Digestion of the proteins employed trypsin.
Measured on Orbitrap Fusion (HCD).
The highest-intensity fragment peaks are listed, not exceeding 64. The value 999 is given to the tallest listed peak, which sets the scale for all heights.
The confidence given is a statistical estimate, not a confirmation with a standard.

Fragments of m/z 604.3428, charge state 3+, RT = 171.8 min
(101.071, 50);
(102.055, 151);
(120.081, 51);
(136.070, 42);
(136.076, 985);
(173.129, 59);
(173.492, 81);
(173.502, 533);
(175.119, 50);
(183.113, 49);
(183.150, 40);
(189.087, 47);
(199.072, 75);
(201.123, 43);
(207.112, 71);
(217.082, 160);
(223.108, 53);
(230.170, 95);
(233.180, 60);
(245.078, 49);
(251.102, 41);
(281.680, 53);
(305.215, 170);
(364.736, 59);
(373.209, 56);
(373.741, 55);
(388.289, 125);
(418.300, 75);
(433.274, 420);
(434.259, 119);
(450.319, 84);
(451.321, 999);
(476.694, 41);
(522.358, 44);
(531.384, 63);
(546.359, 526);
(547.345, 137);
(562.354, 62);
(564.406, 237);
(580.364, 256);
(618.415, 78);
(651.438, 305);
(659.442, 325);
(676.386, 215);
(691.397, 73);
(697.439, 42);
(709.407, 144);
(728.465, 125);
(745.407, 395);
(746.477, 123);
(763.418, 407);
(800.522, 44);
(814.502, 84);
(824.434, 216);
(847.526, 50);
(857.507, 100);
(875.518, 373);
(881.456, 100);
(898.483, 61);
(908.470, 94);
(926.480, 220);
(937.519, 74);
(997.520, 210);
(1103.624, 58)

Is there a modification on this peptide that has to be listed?
Yes, it has a TMTpro tag on the N-terminus and a TMTpro tag on K10.

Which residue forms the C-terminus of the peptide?
Lysine [K].

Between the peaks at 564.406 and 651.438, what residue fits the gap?
Difference 87.032, in line with serine (S) (residue mass 87.032).

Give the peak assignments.
102.055: imm E, 136.076: imm Y, 173.129: internal SL-CO, 183.113: internal SL-H2O, 189.087: internal ES-CO, 199.072: internal ES-H2O, 201.123: internal SL, 217.082: internal ES, 223.108: internal SY-CO, 251.102: internal SY, 305.215: intact tag, 434.259: b1, 451.321: y1, 547.345: b2, 564.406: y2, 651.438: y3, 676.386: b3, 745.407: b4-H2O, 763.418: b4, 814.502: y4, 898.483: a5, 908.470: b5-H2O, 926.480: b5, 997.520: b6

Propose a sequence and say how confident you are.
[TMTpro]-ELESYAYSLK[TMTpro] - firm, 99%

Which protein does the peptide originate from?
Endoplasmic reticulum chaperone BiP (Hspa5, P20029), residues 565 to 574.